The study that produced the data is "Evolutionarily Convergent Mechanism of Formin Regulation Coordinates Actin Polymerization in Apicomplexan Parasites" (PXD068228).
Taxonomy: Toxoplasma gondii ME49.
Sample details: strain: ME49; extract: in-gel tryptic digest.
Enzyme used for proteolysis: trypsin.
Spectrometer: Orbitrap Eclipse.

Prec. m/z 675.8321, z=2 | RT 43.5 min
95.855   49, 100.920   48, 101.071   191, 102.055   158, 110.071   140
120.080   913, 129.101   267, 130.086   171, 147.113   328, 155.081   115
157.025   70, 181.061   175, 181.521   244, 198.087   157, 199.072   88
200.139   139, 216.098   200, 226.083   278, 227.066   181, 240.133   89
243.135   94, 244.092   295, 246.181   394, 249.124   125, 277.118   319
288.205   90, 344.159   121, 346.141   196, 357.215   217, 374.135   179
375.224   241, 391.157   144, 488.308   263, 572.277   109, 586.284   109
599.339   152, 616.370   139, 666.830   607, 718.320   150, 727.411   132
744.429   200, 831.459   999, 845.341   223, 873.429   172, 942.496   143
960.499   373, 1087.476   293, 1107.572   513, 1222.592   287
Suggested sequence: QDFESQQLEVK
Estimated confidence: 99%
Mods: none | Molecular formula: C58H91N15O22 | Theoretical neutral mass: 1349.6463 Da | Backbone bonds with an ion: 10 of 10 | Protein: Uncharacterized protein (TGME49_258090, S8GBZ2)
Assignments: 101.071 is a1, 102.055 is immonium E, 120.080 is immonium F, 129.101 is y1-H2O, 130.086 is y1-NH3, 147.113 is y1, 216.098 is a2, 226.083 is b2-H2O, 227.066 is b2-NH3, 243.135 is int(LE), 244.092 is b2, 246.181 is y2, 249.124 is int(FE-CO), 277.118 is int(FE), 344.159 is int(SQQ), 357.215 is y3-H2O, 374.135 is b3-NH3, 375.224 is y3, 391.157 is b3, 488.308 is y4, 599.339 is y5-NH3, 616.370 is y5, 666.830 is parent-H2O 2+, 744.429 is y6, 831.459 is y7, 845.341 is b7-H2O, 942.496 is y8-H2O, 960.499 is y8, 1087.476 is b9-H2O, 1107.572 is y9, 1222.592 is y10